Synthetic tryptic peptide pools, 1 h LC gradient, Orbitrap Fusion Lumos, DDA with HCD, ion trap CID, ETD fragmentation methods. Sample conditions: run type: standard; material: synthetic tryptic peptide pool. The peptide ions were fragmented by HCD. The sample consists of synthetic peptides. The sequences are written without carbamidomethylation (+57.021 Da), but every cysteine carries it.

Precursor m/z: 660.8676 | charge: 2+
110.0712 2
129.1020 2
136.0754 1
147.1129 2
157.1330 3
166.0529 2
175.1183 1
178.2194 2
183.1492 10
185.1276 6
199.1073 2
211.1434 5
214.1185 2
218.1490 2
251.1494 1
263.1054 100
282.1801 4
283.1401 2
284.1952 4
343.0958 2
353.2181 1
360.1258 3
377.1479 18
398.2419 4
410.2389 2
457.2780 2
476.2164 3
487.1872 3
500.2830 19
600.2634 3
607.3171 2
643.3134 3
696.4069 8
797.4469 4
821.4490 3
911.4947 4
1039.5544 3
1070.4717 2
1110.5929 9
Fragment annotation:
147.1129: y1 +K
218.1490: y2 +A
500.2830: y5 +PGQ
696.4069: y7 +PV
797.4469: y8 +T
911.4947: y9 +N
1039.5544: y10 +Q
1110.5929: y11 +A
211.1434: b2 +PI
282.1801: b3 +A
410.2389: b4 +Q
821.4490: b8
129.1020: y1-H2O
607.3171: b6-H2O
183.1492: a2
283.1401: internal-PGQ
ID: PIAQNTPVPGQAK (99%)
PTMs: none; Elemental formula: C58H97N17O18; Precursor error: +0.7 ppm; Share of listed intensity explained: 32%; Bond coverage: 8 of 12; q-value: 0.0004; Neutral mass: 1319.721 Da; Termini: one end was not made by the enzyme; Order taken from the database: P1-I2, P7-V8, P9-Q11